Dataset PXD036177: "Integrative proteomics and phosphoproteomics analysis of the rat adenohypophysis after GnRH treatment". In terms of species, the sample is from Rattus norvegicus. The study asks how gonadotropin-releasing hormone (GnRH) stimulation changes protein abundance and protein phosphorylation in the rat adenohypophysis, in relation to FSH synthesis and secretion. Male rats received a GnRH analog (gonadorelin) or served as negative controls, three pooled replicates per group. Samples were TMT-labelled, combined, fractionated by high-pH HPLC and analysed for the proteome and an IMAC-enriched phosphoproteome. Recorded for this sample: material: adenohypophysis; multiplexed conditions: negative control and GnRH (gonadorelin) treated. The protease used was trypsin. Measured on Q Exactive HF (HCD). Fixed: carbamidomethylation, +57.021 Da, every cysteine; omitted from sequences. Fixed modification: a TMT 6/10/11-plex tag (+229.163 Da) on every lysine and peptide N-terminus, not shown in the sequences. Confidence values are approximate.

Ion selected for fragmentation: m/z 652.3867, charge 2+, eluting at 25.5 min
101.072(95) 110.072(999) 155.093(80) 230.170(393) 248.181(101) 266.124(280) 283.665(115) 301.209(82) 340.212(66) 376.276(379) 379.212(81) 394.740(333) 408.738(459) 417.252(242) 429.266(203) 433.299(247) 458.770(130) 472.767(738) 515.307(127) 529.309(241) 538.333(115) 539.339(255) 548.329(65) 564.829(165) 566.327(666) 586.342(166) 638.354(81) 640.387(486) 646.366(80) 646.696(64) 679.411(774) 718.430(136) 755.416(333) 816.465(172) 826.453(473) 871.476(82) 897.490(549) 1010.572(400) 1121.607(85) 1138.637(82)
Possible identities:
1. AVGEGIDGK - 90%
Molecular formula: C51[13C]8H100N12[15N]2O18
Theoretical neutral mass: 1302.7549 Da
Precursor error: +3.0 ppm
Cleavages seen: 5 of 8
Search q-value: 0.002
From protein: Microtubule-associated protein 10 (Map10, D3ZAP3)
Location: 645-653
Observed mass: 1302.759 Da
Residues the ladder does not order: V2-E4, G5-I6
Peak annotations:
101.072(95)(unassigned) 110.072(999)(unassigned) 155.093(80)(unassigned) 230.170(393)(whole tag) 248.181(101)(unassigned) 266.124(280)(unassigned) 283.665(115)(unassigned) 301.209(82)(b1) 340.212(66)(unassigned) 376.276(379)(y1) 379.212(81)(unassigned) 394.740(333)(unassigned) 408.738(459)(unassigned) 417.252(242)(unassigned) 429.266(203)(unassigned) 433.299(247)(y2) 458.770(130)(unassigned) 472.767(738)(unassigned) 515.307(127)(unassigned) 529.309(241)(unassigned) 538.333(115)(unassigned) 539.339(255)(unassigned) 548.329(65)(y3) 564.829(165)(unassigned) 566.327(666)(unassigned) 586.342(166)(b4) 638.354(81)(unassigned) 640.387(486)(unassigned) 646.366(80)(unassigned) 646.696(64)(unassigned) 679.411(774)(unassigned) 718.430(136)(y5) 755.416(333)(unassigned) 816.465(172)(unassigned) 826.453(473)(unassigned) 871.476(82)(b7) 897.490(549)(unassigned) 1010.572(400)(unassigned) 1121.607(85)(unassigned) 1138.637(82)(unassigned)
Likely co-fragmented peptide: AQHLHQLAADTYK, charge 3, m/z 652.04; its peaks: 429.266 b2, 539.339 y2, 566.327 b3, 640.387 y3, 679.411 b4, 755.416 y4, 816.465 b5, 826.453 y5, 897.490 y6, 1010.572 y7, 1138.637 y8